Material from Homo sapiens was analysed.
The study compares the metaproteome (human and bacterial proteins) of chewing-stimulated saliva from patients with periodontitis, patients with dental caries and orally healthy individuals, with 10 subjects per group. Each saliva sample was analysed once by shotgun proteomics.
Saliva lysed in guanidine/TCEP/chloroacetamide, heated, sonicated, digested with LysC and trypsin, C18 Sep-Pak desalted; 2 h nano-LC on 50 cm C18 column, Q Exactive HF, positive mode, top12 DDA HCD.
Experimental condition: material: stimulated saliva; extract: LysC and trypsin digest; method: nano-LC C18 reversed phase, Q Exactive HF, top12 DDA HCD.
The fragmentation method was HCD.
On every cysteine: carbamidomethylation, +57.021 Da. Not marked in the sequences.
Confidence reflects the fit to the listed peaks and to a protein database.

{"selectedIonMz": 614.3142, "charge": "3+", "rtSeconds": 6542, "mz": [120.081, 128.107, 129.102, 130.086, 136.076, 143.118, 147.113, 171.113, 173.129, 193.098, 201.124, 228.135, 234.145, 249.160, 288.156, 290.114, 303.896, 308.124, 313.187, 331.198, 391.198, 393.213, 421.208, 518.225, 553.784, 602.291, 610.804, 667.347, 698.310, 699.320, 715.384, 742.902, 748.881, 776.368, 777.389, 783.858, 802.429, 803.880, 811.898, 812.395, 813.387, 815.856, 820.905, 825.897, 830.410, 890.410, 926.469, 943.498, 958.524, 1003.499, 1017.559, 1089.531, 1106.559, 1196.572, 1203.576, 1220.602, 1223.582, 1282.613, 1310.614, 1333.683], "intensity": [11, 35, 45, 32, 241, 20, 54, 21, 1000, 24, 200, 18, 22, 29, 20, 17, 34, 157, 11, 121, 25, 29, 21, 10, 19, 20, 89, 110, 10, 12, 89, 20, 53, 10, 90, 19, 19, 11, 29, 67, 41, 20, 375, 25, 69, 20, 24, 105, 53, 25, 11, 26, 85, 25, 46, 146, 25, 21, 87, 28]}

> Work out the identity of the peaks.
ion	m/z
a2	173.129
y14^2+	820.905
Y immonium	136.076
b2	201.124
int(SGY)	308.124
y10	1220.602
y3	331.198
y11^2+	667.347
y8	943.498
y13^2+	777.389
y6	715.384
y10^2+	610.804
y9	1106.559
y7	830.410
y7-H2O	812.395
y1	147.113
y12^2+	748.881
y10-NH3	1203.576
y1-H2O	129.102
y7-NH3	813.387
y1-NH3	130.086
y14-H2O^2+	811.898
y11	1333.683
y9-NH3	1089.531
int(YIN)	391.198
y8-NH3	926.469
y2	234.145
int(LSGY)	421.208
y10-NH3^2+	602.291
b3	288.156
y9^2+	553.784
int(IN)	228.135
int(SGY-H2O)	290.114
y3-H2O	313.187

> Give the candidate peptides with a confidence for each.
1) SLSGYINYLDRNNPSK, 0.99